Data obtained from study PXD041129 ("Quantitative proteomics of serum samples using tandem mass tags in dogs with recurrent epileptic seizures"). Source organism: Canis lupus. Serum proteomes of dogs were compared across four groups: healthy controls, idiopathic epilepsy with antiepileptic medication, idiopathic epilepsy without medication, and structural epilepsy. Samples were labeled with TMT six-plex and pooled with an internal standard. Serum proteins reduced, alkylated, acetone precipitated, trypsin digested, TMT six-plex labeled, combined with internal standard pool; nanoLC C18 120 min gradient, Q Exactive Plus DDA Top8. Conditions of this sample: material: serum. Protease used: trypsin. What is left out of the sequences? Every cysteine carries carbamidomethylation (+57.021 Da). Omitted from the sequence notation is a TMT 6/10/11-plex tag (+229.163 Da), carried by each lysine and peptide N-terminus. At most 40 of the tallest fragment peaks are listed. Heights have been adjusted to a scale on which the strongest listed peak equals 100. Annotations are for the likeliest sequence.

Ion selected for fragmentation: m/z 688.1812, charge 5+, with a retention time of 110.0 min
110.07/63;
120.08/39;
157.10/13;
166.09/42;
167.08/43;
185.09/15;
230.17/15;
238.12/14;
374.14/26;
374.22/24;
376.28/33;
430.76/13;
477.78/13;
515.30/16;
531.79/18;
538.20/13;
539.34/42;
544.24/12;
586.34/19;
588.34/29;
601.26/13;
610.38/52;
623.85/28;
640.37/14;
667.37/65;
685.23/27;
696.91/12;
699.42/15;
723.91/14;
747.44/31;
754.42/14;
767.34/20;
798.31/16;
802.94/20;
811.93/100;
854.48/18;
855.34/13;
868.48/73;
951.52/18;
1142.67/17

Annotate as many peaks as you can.
376.28 y(1) | 539.34 y(2) | 610.38 y(3) | 747.44 y(4) | 374.22 y(4) 2+ | 430.76 y(5) 2+ | 531.79 y(7) 2+ | 588.34 y(8) 2+ | 623.85 y(9) 2+ | 667.37 y(10) 2+ | 723.91 y(11) 2+ | 802.94 y(13) 2+ | 515.30 b(3) | 586.34 b(4) | 699.42 b(5) | 1142.67 b(10) | 640.37 b(11) 2+ | 696.91 b(12) 2+ | 754.42 b(13) 2+ | 811.93 b(14) 2+ | 868.48 b(15) 2+ | 951.52 b(17)-H2O 2+ | 157.10 internal PS-CO | 167.08 internal PS-H2O | 185.09 internal PS | 110.07 imm. H | 230.17 tag ion

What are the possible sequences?
VADALTTAVAHLDDLPSALSALSDLHAYK, high, 99%

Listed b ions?
b3, b4, b5, b10, b11, b12, b13, b14 and b15.

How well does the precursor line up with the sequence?
The calculated m/z equals 688.1804; accordingly, the error equals +1.2 ppm.